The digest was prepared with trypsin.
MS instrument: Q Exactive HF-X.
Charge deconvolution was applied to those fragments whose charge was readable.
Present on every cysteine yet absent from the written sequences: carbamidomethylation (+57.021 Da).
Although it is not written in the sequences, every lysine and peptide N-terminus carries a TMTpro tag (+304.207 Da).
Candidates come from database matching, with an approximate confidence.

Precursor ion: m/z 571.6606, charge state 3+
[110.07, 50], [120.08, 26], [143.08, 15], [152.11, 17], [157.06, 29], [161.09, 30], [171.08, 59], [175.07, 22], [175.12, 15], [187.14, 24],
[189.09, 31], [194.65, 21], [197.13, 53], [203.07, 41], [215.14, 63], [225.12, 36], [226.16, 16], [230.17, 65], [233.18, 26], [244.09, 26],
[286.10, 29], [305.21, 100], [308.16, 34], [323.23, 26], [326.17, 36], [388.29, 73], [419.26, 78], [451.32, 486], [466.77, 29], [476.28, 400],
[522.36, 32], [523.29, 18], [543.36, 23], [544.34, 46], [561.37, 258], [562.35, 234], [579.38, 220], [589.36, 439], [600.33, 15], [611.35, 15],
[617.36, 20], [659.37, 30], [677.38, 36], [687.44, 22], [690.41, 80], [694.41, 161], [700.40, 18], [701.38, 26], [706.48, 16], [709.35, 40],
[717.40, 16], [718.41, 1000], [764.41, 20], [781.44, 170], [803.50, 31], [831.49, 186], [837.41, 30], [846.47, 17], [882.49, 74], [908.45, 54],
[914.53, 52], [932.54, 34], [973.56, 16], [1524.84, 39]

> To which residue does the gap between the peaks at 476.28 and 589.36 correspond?
Measured gap 113.08 versus residue mass 113.08: a match to leucine or isoleucine (L/I).

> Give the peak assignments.
- 451.32: y1
- 226.16: y1++
- 579.38: y2
- 694.41: y3
- 781.44: y4
- 882.49: y5
- 419.26: b1
- 476.28: b2
- 589.36: b3
- 718.41: b4
- 831.49: b5
- 932.54: b6
- 562.35: y2-NH3
- 677.38: y3-NH3
- 764.41: y4-NH3
- 700.40: b4-H2O
- 701.38: b4-NH3
- 914.53: b6-H2O
- 561.37: a3
- 690.41: a4
- 803.50: a5
- 161.09: TS-CO internal
- 171.08: TS-H2O internal
- 175.07: SD-CO internal
- 187.14: LT-CO internal
- 189.09: TS internal
- 197.13: LT-H2O internal
- 203.07: SD internal
- 215.14: LT internal
- 244.09: DQ internal
- 305.21: intact tag

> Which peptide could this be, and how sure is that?
#1 NGIELTSDQK | very strong, 99%

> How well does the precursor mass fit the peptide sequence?
The error is -0.1 ppm, given a calculated m/z of 571.6607.

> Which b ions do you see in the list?
b1, b2, b3, b4, b5 and b6.